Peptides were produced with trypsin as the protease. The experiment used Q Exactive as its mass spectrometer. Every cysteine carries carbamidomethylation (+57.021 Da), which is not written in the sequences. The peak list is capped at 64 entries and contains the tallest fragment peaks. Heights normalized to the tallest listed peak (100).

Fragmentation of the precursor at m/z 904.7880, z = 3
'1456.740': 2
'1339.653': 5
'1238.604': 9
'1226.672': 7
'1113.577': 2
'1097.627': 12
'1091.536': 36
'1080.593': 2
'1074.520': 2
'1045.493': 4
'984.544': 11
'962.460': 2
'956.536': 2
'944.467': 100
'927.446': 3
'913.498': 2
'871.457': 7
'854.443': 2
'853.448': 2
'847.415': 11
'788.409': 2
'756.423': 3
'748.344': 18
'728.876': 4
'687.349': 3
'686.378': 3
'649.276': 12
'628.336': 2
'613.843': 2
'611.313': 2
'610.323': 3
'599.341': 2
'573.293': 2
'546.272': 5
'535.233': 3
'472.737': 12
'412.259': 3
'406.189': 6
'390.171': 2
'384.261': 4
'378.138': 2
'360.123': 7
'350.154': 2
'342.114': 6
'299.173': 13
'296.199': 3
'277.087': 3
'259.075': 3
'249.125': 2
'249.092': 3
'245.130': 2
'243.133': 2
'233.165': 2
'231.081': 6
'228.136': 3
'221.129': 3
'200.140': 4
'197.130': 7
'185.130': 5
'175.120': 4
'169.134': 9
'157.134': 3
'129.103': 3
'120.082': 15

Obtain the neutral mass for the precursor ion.
By the relation M = (m/z − 1.00728) × 3, M is 2711.342 Da.

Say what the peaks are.
175.120 → y1 +R
406.189 → y3 +AC
535.233 → y4 +E
649.276 → y5 +N
748.344 → y6 +V
847.415 → y7 +V
944.467 → y8 +P
472.737 → y8^2
1091.536 → y9 +F
546.272 → y9^2
1238.604 → y10 +F
1339.653 → y11 +T
185.130 → b2 +LA
299.173 → b3 +N
412.259 → b4 +L
628.336 → b6 +SE
756.423 → b7 +K
871.457 → b8 +D
984.544 → b9 +I
1097.627 → b10 +I
1226.672 → b11 +E
613.843 → b11^2
927.446 → y8-NH3
1074.520 → y9-NH3
610.323 → b6-H2O
611.313 → b6-NH3
853.448 → b8-H2O
1080.593 → b10-NH3
1456.740 → b13-H2O
728.876 → b13-H2O^2
157.134 → a2
384.261 → a4
169.134 → int(PV-CO)
197.130 → int(PV)
200.140 → int(NL-CO)
221.129 → int(TF-CO)
228.136 → int(NL)
231.081 → int(M[Oxidation]T-H2O)
243.133 → int(IE)
245.130 → int(FP)
249.092 → int(M[Oxidation]T)
249.125 → int(TF)
259.075 → int(EM[Oxidation]-H2O)
277.087 → int(EM[Oxidation])
296.199 → int(PVV)
360.123 → int(EM[Oxidation]T-H2O)
378.138 → int(EM[Oxidation]T)
390.171 → int(IEM[Oxidation])
120.082 → Imm-F

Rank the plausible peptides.
LANLSEKDIIEM[Oxidation]TFFPVVNEACR [0.99]